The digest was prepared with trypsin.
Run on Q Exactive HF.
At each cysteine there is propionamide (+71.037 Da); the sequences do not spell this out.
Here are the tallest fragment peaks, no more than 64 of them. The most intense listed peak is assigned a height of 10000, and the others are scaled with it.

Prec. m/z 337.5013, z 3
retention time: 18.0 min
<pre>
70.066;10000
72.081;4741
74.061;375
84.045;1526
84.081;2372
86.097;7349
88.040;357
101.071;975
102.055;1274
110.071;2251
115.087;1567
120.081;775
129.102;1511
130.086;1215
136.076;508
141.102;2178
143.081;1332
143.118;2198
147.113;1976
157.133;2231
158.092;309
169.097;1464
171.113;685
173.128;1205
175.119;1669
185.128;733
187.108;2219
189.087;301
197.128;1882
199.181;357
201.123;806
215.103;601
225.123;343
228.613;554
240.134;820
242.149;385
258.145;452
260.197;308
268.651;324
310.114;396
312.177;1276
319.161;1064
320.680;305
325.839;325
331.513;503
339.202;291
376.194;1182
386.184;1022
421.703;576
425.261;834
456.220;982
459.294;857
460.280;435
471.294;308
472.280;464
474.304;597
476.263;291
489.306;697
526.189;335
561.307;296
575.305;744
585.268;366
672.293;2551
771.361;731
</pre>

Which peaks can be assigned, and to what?
y1 +K = 147.113, y1(2+) = 74.061, y3 +GD = 319.161, y4 +H = 456.220, y4(2+) = 228.613, y6 +SE = 672.293, y7 +V = 771.361, y7(2+) = 386.184, y8(2+) +A = 421.703, b2 +PA = 169.097, b3 +A = 240.134, b4 +V = 339.202, y1-H2O = 129.102, y1-NH3 = 130.086, a2 = 141.102, internal AA-CO = 115.087, internal AA = 143.081, internal AV-CO = 143.118, internal AV = 171.113, internal VS = 187.108, internal AAV = 242.149, internal AVS = 258.145, internal HGD = 310.114, Imm-P = 70.066, Imm-V = 72.081, Imm-E-H2O = 84.045, Imm-K-NH3 = 84.081, Imm-D = 88.040, Imm-E = 102.055, Imm-H = 110.071

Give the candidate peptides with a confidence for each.
* PAAVSEHGDK (confidence 0.99)

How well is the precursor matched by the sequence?
By calculation the m/z is 337.5016, which means an error of -0.8 ppm.

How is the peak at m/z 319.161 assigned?
m/z 319.161 is labelled y3, which refers to the last 3 residues (GDK), charge 1+.

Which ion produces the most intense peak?
The signal at m/z 70.066 is annotated Imm-P: the immonium ion of proline.

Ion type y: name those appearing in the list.
y1, y3, y4, y6, y7 and y8.